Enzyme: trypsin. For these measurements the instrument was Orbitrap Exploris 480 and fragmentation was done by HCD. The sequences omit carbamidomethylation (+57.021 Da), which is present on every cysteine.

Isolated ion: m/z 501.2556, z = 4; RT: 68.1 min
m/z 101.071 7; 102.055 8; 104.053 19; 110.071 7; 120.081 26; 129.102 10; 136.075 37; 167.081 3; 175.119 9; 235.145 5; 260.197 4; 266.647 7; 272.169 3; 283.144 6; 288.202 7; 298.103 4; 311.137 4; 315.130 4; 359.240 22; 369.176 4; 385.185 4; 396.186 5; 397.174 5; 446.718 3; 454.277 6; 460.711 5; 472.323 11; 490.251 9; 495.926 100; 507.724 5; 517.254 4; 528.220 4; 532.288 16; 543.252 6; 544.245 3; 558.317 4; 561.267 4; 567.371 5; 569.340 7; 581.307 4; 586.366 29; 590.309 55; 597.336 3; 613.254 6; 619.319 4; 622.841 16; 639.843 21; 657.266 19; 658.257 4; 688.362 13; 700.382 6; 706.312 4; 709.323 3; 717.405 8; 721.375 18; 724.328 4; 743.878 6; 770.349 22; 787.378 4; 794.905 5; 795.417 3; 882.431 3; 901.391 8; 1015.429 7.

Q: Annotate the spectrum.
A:
m/z 260.197: y2 +LK
m/z 454.277: y4 +GH
m/z 590.309: y10 2+
m/z 639.843: y11 2+ +V
m/z 721.375: y12 2+ +Y
m/z 794.905: y13 2+ +F
m/z 315.130: b3 +QGE
m/z 561.267: b5 +VF
m/z 724.328: b6 +Y
m/z 129.102: y1-H2O
m/z 581.307: y10-H2O 2+
m/z 298.103: b3-NH3
m/z 396.186: b4-H2O
m/z 397.174: b4-NH3
m/z 543.252: b5-H2O
m/z 544.245: b5-NH3
m/z 706.312: b6-H2O
m/z 709.323: b12-H2O 2+
m/z 101.071: a1
m/z 613.254: internal PRDEN[Deamidated]
m/z 102.055: imm E
m/z 110.071: imm H
m/z 120.081: imm F
m/z 136.075: imm Y

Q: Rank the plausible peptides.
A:
  QGEVFYVPRDEN[Deamidated]LGHLK (confidence 90%)